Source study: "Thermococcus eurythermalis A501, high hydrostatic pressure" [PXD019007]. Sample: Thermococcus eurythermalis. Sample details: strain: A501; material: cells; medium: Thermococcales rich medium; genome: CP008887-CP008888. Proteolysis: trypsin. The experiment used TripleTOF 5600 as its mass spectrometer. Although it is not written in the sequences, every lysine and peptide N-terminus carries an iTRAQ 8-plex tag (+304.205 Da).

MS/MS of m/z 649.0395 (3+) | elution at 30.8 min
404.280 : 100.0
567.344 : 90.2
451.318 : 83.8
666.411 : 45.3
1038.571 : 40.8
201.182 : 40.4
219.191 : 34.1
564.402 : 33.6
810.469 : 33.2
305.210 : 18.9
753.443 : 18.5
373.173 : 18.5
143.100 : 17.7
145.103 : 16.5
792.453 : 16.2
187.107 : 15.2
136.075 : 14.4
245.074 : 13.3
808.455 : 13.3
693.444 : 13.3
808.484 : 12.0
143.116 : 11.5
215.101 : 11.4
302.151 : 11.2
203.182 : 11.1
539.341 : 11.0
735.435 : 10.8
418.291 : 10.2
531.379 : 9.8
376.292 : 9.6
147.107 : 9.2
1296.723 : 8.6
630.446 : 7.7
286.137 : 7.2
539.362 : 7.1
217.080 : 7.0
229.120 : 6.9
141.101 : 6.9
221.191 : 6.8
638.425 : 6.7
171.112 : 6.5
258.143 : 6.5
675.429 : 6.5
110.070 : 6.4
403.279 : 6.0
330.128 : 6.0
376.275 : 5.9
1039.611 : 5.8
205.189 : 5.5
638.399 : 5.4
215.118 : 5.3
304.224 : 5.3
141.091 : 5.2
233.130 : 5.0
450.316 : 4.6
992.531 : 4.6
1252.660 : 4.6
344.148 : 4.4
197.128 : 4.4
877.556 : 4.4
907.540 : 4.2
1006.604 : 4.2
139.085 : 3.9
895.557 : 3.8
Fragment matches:
- Imm-Y, 136.075
- internal-GL-28, 143.116
- internal-GL, 171.112
- internal-VS, 187.107
- internal-DV, 215.101
- internal-LD, 229.120
- internal-SGL, 258.143
- internal-GLD, 286.137
- cleaved tag, 305.210
- internal-DVD, 330.128
- internal-SGLD, 373.173
- b1, 404.280
- y1, 451.318
- y2, 564.402
- b2, 567.344
- b3, 666.411
- y3-18, 675.429
- y3, 693.444
- b4-18, 735.435
- b4, 753.443
- b5-18, 792.453
- b5, 810.469
- y5, 907.540
- b7, 1038.571
- b9, 1252.660
Peptide matches:
- VYVSGLDVDEIK (99%)
PTMs: only the fixed ones
Bonds covered: 9 of 11
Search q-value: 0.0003
Protein match: Phospho-sugar mutase (TEU_05835, A0A097QTV1)
Position in protein: 90-101
Measured neutral mass: 1944.097 Da
Order taken from the database: L6-D7, V8-D9